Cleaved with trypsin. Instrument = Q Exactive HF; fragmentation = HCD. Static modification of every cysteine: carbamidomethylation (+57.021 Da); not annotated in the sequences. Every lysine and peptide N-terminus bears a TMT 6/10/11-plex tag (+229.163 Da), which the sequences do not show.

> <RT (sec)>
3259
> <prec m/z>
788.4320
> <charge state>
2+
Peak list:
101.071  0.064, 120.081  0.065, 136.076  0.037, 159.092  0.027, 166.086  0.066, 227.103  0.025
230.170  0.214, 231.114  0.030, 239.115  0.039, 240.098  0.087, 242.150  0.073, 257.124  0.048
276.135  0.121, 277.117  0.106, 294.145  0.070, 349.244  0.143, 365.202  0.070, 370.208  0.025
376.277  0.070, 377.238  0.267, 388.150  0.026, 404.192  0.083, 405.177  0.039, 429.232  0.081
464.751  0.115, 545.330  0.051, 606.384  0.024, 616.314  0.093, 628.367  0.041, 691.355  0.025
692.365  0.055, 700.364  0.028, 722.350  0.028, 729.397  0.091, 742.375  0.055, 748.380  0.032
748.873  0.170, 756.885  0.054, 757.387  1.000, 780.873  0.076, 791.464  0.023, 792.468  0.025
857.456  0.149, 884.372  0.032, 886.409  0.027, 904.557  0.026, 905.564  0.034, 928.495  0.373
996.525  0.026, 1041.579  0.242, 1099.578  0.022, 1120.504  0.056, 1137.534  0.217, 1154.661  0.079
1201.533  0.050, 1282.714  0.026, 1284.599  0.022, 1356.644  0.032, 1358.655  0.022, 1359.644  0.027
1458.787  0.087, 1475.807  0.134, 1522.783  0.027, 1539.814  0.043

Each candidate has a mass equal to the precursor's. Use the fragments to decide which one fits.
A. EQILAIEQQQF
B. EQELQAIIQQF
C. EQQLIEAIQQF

B

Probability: 0.99
Labelled peaks: immonium Q 101.071; immonium F 120.081; y1 166.086; tag ion 230.170; y2-H2O 276.135; y2-NH3 277.117; y2 294.145; internal IQQ 370.208; y3-H2O 404.192; y3-NH3 405.177; b3 616.314; b4 729.397; b5 857.456; b6 928.495; b7 1041.579; b8 1154.661; b9 1282.714